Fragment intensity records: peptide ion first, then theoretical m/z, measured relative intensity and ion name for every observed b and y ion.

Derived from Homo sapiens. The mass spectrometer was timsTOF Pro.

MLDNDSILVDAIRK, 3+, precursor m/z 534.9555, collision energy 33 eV
> mz 303.214 intensity 425 "y2"
> mz 474.202 intensity 673 "b4"
> mz 487.335 intensity 880 "y4"
> mz 507.819 intensity 999 "y9++"
> mz 602.362 intensity 583 "y5"
> mz 676.261 intensity 930 "b6"
> mz 701.430 intensity 712 "y6"
> mz 814.515 intensity 574 "y7"
> mz 927.599 intensity 910 "y8"
> mz 1014.631 intensity 366 "y9"

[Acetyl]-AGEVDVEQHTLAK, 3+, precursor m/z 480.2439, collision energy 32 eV
> mz 432.282 intensity 999 "y4"
> mz 569.341 intensity 548 "y5"
> mz 697.399 intensity 687 "y6"
> mz 826.442 intensity 644 "y7"
> mz 1040.537 intensity 763 "y9"

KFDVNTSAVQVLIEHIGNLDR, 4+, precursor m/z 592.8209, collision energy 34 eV
> mz 403.230 intensity 531 "y3"
> mz 412.722 intensity 740 "y7++"
> mz 490.266 intensity 496 "b4"
> mz 517.273 intensity 245 "y4"
> mz 533.786 intensity 999 "y9++"
> mz 574.294 intensity 545 "y5"
> mz 590.328 intensity 887 "y10++"
> mz 604.309 intensity 461 "b5"
> mz 639.862 intensity 992 "y11++"
> mz 687.378 intensity 482 "y6"
> mz 753.425 intensity 573 "y13++"
> mz 792.389 intensity 594 "b7"
> mz 824.437 intensity 440 "y7"
> mz 863.426 intensity 286 "b8"
> mz 953.480 intensity 377 "y8"
> mz 962.494 intensity 391 "b9"
> mz 1066.564 intensity 699 "y9"
> mz 1179.648 intensity 615 "y10"

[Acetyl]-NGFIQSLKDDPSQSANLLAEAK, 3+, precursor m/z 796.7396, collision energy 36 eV
> mz 361.151 intensity 580 "b3"
> mz 418.230 intensity 717 "y4"
> mz 531.314 intensity 669 "y5"
> mz 614.830 intensity 774 "y12++"
> mz 644.398 intensity 669 "y6"
> mz 689.325 intensity 669 "b6"
> mz 758.441 intensity 362 "y7"
> mz 829.478 intensity 483 "y8"
> mz 850.447 intensity 999 "y16++"
> mz 893.963 intensity 781 "y17++"
> mz 916.510 intensity 660 "y9"
> mz 957.992 intensity 387 "y18++"
> mz 1014.534 intensity 822 "y19++"
> mz 1044.568 intensity 790 "y10"
> mz 1088.068 intensity 451 "y20++"
> mz 1228.653 intensity 620 "y12"

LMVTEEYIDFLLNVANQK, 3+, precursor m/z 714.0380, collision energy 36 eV
> mz 389.214 intensity 540 "y3"
> mz 445.248 intensity 756 "b4"
> mz 460.251 intensity 601 "y4"
> mz 559.320 intensity 580 "y5"
> mz 574.291 intensity 506 "b5"
> mz 673.363 intensity 938 "y6"
> mz 703.333 intensity 236 "b6"
> mz 786.447 intensity 999 "y7"
> mz 866.396 intensity 364 "b7"
> mz 899.531 intensity 135 "y8"
> mz 979.480 intensity 203 "b8"
> mz 1046.599 intensity 520 "y9"
> mz 1094.507 intensity 135 "b9"
> mz 1161.626 intensity 486 "y10"

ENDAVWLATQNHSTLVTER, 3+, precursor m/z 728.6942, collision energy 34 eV
> mz 359.120 intensity 781 "b3"
> mz 430.157 intensity 331 "b4"
> mz 643.328 intensity 999 "y11++"
> mz 678.847 intensity 689 "y12++"
> mz 735.389 intensity 506 "y13++"
> mz 828.429 intensity 682 "y14++"
> mz 913.481 intensity 478 "y16++"
> mz 942.500 intensity 457 "y8"
> mz 1056.543 intensity 366 "y9"
> mz 1356.687 intensity 394 "y12"

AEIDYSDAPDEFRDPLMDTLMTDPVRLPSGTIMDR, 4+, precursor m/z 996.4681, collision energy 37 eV
> mz 592.261 intensity 632 "b5"
> mz 679.293 intensity 777 "b6"
> mz 779.406 intensity 862 "y14++"
> mz 844.927 intensity 999 "y15++"
> mz 917.910 intensity 675 "b16++"

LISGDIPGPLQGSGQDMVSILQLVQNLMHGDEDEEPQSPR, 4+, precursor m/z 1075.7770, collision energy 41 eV
> mz 292.661 intensity 200 "y5++"
> mz 314.207 intensity 319 "b3"
> mz 486.256 intensity 466 "b5"
> mz 584.315 intensity 519 "y5"
> mz 599.340 intensity 999 "b6"
> mz 696.393 intensity 200 "b7"
> mz 753.414 intensity 438 "b8"
> mz 842.400 intensity 90 "y7"
> mz 850.467 intensity 86 "b9"
> mz 877.376 intensity 309 "y15++"
> mz 941.405 intensity 323 "y16++"
> mz 957.427 intensity 162 "y8"
> mz 963.551 intensity 171 "b10"
> mz 990.939 intensity 276 "y17++"
> mz 1047.481 intensity 323 "y18++"
> mz 1091.609 intensity 395 "b11"
> mz 1111.511 intensity 238 "y19++"
> mz 1168.053 intensity 423 "y20++"
> mz 1224.595 intensity 190 "y21++"
> mz 1235.663 intensity 219 "b13"
> mz 1268.111 intensity 371 "y22++"
> mz 1292.684 intensity 228 "b14"
> mz 1317.645 intensity 447 "y23++"
> mz 1383.165 intensity 257 "y24++"
> mz 1395.577 intensity 224 "y12"

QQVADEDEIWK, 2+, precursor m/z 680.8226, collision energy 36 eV
> mz 257.124 intensity 196 "b2"
> mz 333.192 intensity 624 "y2"
> mz 356.193 intensity 776 "b3"
> mz 575.319 intensity 410 "y4"
> mz 671.299 intensity 464 "b6"
> mz 690.346 intensity 669 "y5"
> mz 819.388 intensity 205 "y6"
> mz 915.369 intensity 196 "b8"
> mz 934.415 intensity 758 "y7"
> mz 1005.452 intensity 999 "y8"
> mz 1104.521 intensity 401 "y9"
> mz 1232.579 intensity 223 "y10"